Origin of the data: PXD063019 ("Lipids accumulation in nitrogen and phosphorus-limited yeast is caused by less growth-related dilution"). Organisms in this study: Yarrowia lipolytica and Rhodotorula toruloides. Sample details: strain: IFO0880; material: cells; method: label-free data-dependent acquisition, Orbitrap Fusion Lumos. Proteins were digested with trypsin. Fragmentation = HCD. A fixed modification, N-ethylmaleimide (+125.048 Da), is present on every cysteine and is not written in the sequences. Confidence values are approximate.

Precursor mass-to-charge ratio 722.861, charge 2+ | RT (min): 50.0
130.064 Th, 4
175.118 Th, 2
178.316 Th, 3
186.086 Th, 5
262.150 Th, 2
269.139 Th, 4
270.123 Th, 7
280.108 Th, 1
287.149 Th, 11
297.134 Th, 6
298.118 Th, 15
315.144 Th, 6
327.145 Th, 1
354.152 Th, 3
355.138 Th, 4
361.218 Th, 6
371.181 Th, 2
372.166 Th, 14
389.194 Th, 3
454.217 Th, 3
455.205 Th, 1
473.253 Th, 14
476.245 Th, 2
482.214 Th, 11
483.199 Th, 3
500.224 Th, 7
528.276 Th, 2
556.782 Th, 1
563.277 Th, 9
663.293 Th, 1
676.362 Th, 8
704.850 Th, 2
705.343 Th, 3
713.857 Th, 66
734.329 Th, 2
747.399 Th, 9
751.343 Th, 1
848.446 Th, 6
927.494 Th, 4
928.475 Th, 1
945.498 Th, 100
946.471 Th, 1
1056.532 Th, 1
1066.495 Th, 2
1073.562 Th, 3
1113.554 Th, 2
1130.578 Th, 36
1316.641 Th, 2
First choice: QWGQPTALSDVSR
Est. probability: 0.99
Not ruled out: none in contention
Formula: C62H97N19O21 | Bonds covered: 11 of 12 | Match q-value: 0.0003 | Observed mass: 1443.707 Da | Residues whose order the peaks leave open: Q1-W2
Explained peaks: 175.12 (y1+), 186.09 (GQ internal), 262.15 (y2+), 287.15 (a2+), 297.13 (b2-H2O+), 298.12 (b2-NH3+), 315.14 (b2+), 354.15 (b3-H2O+), 355.14 (b3-NH3+), 361.22 (y3+), 372.17 (b3+), 473.25 (y9++), 476.25 (y4+), 482.21 (b4-H2O+), 483.20 (b4-NH3+), 500.22 (b4+), 528.28 (y10-H2O++), 556.78 (y11-H2O++), 563.28 (y5+), 676.36 (y6+), 713.86 (parent-H2O++), 747.40 (y7+), 751.34 (b7-H2O+), 848.45 (y8+), 927.49 (y9-H2O+), 928.48 (y9-NH3+), 945.50 (y9+), 1056.53 (y10-NH3+), 1066.50 (b10-H2O+), 1073.56 (y10+), 1113.55 (y11-NH3+), 1130.58 (y11+)